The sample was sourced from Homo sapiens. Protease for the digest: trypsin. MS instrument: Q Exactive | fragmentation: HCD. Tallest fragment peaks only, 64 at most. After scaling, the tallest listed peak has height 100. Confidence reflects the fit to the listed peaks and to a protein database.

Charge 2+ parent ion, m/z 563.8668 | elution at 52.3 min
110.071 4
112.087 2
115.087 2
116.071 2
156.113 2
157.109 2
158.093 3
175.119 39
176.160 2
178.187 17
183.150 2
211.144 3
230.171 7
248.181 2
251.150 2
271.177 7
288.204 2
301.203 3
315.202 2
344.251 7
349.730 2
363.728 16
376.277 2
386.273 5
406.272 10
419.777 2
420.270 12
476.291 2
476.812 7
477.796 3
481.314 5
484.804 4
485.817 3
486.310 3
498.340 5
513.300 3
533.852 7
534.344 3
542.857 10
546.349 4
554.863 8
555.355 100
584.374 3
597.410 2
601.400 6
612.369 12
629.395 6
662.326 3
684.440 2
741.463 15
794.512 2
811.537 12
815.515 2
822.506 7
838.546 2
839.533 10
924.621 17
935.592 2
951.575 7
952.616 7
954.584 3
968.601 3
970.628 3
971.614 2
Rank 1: [TMT6plex]-RGSVPILR, secure, 99%
Modifications: a TMT 6/10/11-plex tag on the N-terminus
Molecular formula: C47[13C]4H92N15[15N]O12
Share of listed intensity explained: 72%
Bond coverage: 7 of 7
From protein: Protein 4.2 (EPB42, P16452)
Residues whose order the peaks leave open: none
Peak identities: 555.355 (parent-NH3++); 175.119 (y1); 924.621 (a7); 363.728 (b5++); 741.463 (y7); 420.270 (b6++); 811.537 (a6); 612.369 (b4-NH3); 839.533 (b6); 554.863 (parent-H2O++); 952.616 (b7); 271.177 (y2-NH3); 822.506 (b6-NH3); 230.171 (tag ion); 476.812 (b7++); 601.400 (a4); 629.395 (b4); 481.314 (y4-NH3); 498.340 (y4); 386.273 (b1); 513.300 (b3-NH3); 211.144 (PI internal); 158.093 (y1-NH3); 288.204 (y2); 183.150 (PI-CO internal); 315.202 (b4++); 112.087 (imm(R-NH3)); 935.592 (b7-NH3); 597.410 (y5); 684.440 (y6); 157.109 (y1-H2O)